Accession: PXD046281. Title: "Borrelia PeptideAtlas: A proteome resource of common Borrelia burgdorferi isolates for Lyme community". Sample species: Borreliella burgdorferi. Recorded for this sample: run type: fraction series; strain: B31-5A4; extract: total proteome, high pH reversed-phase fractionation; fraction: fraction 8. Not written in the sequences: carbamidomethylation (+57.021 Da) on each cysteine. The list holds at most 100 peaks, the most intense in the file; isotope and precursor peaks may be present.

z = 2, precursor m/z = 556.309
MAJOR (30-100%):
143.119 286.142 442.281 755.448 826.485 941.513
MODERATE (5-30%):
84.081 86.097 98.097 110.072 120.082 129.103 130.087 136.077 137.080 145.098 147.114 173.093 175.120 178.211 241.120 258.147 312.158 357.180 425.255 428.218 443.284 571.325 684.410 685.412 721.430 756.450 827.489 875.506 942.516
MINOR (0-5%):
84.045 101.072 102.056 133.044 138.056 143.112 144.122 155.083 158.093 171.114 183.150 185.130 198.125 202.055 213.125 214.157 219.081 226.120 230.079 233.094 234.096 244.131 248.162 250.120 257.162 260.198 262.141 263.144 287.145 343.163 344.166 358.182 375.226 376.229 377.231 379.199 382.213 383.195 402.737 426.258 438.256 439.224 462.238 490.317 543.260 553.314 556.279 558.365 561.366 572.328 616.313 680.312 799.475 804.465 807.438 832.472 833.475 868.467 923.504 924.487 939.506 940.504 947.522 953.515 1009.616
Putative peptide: [+42.0106]-KN[+0.9840]AKIHETK (90%)
PTMs: acetylation on the N-terminus and deamidation on N2
Calculated monoisotopic mass: 1110.6033 Da
Matched intensity: 56%
Backbone bonds with an ion: 5 of 8
Precursor neutral mass: 1110.603 Da
Residues the ladder does not order: K4-E7
Matched peaks:
* 84.045 = imm E-H2O
* 84.081 = imm K-NH3
* 86.097 = imm L/I
* 102.056 = imm E
* 110.072 = imm H
* 129.103 = y_1-H2O
* 130.087 = y_1-NH3
* 143.119 = a_1
* 144.122 = a_1 iso1
* 147.114 = y_1
* 171.114 = b_1
* 248.162 = y_2
* 258.147 = a_2
* 286.142 = b_2
* 287.145 = b_2 iso1
* 357.180 = b_3
* 358.182 = b_3 iso1
* 755.448 = y_6
* 756.450 = y_6 iso1
* 826.485 = y_7
* 827.489 = y_7 iso1
* 923.504 = y_8-H2O
* 924.487 = y_8-NH3
* 941.513 = y_8
* 942.516 = y_8 iso1